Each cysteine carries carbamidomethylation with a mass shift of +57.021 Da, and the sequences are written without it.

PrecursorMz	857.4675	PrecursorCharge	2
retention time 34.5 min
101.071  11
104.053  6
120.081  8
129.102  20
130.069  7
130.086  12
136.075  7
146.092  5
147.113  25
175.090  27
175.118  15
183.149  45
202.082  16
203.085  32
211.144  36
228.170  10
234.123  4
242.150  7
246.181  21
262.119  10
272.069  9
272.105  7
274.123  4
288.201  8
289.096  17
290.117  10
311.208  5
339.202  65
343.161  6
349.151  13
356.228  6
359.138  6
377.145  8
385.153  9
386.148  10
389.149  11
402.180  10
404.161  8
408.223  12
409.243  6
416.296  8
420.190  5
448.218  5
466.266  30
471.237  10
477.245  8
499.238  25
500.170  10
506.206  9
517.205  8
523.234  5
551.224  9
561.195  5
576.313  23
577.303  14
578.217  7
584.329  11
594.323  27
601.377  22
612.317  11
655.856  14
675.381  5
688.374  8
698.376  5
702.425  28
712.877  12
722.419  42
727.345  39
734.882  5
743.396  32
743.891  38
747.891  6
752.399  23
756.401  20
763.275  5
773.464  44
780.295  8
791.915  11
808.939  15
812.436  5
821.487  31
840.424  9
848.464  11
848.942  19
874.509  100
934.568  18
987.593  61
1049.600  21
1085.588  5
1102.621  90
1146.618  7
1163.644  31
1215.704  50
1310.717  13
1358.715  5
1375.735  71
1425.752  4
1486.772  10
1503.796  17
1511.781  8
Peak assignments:
- y8, 874.509
- y10, 1102.621
- y12, 1375.735
- b3, 339.202
- y9, 987.593
- y11, 1215.704
- a2, 183.149
- y7, 773.464
- b6, 727.345
- y13-NH3(2+), 743.891
- b2, 211.144
- y13-H2O(2+), 743.396
- y6, 702.425
- b4, 499.238
- y13(2+), 752.399
- y5, 601.377
- int(QC), 289.096
- y13, 1503.796
- y14(2+), 808.939
- y1, 175.118
- b5, 612.317
- p-H2O(2+), 848.464
- int(CLD), 389.149
- Imm-Q, 101.071
- int(LQC), 402.180
- y13-NH3, 1486.772
- a4, 471.237
- b7, 840.424
- int(QCLD), 517.205
- y12(2+), 688.374
- y2, 288.201
- y3, 416.296
- int(LQ), 242.150
- y12-NH3, 1358.715
- y10-NH3, 1085.588
- a3, 311.208
- a7, 812.436
- int(CL), 274.123
Proposed peptides: {"PLQCLDITATGQKLR": "99%"}
Modified residues: only the fixed ones | Calculated monoisotopic mass: 1712.9243 Da | Mass error: -2.3 ppm | Share of listed intensity explained: 56% | Order taken from the database: G11-Q12
Probably mixed in: MASNFNDIVKQGYVK, 2+, precursor 857.43. Ions: y1 147.113, b2 203.085, y2 246.181, b3 290.117, b4 404.161, y3 409.243, y4 466.266, b5 551.224, y5 594.323, y6 722.419, b7 780.295, y7 821.487, y8 934.568, y9 1049.600, y10 1163.644, y11 1310.717, y13 1511.781

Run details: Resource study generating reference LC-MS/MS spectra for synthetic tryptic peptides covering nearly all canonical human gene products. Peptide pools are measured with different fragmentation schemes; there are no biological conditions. Recorded for this sample: run type: standard. Precursor fragmentation: HCD. No biological sample was used; the peptides were synthesised.